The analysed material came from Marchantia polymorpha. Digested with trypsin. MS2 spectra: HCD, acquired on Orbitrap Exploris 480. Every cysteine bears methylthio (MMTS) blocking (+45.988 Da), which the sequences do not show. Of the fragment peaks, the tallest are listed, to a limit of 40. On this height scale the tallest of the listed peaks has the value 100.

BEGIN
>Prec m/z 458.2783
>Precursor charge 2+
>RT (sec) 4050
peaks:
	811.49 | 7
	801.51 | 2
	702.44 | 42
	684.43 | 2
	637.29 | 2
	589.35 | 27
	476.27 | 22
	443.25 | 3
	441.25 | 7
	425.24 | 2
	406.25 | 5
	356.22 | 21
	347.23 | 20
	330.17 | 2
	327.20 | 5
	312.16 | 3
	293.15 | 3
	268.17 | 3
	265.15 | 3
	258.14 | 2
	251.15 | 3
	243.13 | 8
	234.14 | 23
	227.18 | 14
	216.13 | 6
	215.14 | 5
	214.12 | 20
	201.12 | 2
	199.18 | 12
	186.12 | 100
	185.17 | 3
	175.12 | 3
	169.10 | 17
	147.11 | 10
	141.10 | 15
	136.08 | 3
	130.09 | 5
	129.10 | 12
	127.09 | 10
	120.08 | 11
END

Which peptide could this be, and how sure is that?
1) NVLIELSK, probability 0.99

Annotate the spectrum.
186.12 a2; 702.44 y6; 589.35 y5; 234.14 y2; 476.27 y4; 356.22 internal LIE; 214.12 b2; 347.23 y3; 227.18 internal LI; 199.18 internal LI-CO; 129.10 y1-H2O; 147.11 y1; 243.13 internal IE; 216.13 y2-H2O; 130.09 y1-NH3; 215.14 internal IE-CO; 327.20 b3; 443.25 internal IELS; 312.16 internal ELS-H2O; 201.12 internal LS; 684.43 y6-H2O; 330.17 internal ELS; 801.51 y7